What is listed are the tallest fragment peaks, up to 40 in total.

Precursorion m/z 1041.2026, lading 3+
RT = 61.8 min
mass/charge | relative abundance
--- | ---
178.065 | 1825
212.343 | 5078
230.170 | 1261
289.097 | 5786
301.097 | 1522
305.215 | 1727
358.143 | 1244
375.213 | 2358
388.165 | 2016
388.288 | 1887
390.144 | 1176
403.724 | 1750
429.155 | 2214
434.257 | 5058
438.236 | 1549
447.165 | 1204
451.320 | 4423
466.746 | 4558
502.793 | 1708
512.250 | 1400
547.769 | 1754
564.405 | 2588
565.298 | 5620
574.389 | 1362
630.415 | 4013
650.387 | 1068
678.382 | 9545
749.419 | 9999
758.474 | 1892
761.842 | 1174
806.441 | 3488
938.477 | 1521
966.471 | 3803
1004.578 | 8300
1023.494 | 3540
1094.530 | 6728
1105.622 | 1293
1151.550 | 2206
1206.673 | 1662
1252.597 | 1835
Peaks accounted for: y1 +K(tmtpro) = 451.320, y2 +L = 564.405, b1 +(tmtpro)-E = 434.257, b2 +M = 565.298, b3 +L = 678.382, b4 +A = 749.419, b5 +G = 806.441, b6 +C(cam) = 966.471, b7 +G = 1023.494, b8 +A = 1094.530, b9 +G = 1151.550, b10 +T = 1252.597, y6-64 = 1004.578, y7-64 = 1105.622, y8-64 = 1206.673, a3 = 650.387, a6 = 938.477, int(C(cam)Q) = 289.097, int(C(cam)QV) = 388.165, int(TC(cam)Q) = 390.144, int(GTC(cam)Q) = 447.165, intact tag = 305.215
What it could be:
1. (tmtpro)-EMLAGC(cam)GAGTC(cam)QVIVTTPM(ox)EMLK(tmtpro) | 0.45
2. (tmtpro)-EMLAGC(cam)GAGTC(cam)QVIVTTPMEM(ox)LK(tmtpro) | 0.45
Observed mass: 3120.586 Da

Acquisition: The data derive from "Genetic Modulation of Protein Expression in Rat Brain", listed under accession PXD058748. Sampled organism(s): Rattus norvegicus. Sample conditions: material: whole brain. Digestion enzyme: trypsin. Tandem mass spectra were obtained on Orbitrap Fusion by means of HCD fragmentation.